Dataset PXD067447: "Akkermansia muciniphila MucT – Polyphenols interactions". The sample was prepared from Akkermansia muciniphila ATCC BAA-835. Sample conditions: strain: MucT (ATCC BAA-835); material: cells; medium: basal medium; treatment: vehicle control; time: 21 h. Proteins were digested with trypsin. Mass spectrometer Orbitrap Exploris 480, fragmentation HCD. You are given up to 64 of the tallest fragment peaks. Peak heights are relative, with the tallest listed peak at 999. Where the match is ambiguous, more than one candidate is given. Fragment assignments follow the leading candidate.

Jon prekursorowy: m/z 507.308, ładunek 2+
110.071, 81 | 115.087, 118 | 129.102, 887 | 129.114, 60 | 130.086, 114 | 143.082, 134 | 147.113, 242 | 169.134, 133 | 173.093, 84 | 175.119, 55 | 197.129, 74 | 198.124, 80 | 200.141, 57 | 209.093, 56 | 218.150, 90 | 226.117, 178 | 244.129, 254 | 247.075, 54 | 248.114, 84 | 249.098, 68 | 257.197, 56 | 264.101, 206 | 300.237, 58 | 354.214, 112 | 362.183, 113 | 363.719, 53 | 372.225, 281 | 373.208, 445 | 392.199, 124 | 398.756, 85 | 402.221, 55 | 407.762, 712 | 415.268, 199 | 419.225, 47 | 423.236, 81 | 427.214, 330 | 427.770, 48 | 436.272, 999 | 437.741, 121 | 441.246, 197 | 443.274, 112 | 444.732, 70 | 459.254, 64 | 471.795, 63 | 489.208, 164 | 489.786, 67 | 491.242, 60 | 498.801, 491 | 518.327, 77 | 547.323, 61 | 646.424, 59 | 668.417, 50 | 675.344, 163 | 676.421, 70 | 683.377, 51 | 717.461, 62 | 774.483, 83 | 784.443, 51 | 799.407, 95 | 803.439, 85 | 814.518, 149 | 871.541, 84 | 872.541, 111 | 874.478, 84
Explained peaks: [(115.087, "a2"), (129.102, "y1-H2O"), (130.086, "y1-NH3"), (143.082, "b2"), (147.113, "y1"), (200.141, "y2-H2O"), (218.150, "y2"), (419.225, "y4"), (436.272, "y8 2+"), (471.795, "y9 2+"), (498.801, "p-NH3 2+"), (547.323, "y5"), (774.483, "y7"), (871.541, "y8")]
Possible identities:
1. AAPVKKNSAK (prob. 99%)
Chemical formula: C44H80N14O13; Calculated mass: 1012.6029 Da; Cleavages seen: 7 of 9; Protein match: RNA polymerase sigma factor SigA (sigA, B2UM02); Residues: 43-52; Neutral mass: 1012.601 Da; Residues whose order the peaks leave open: V4-K5, N7-S8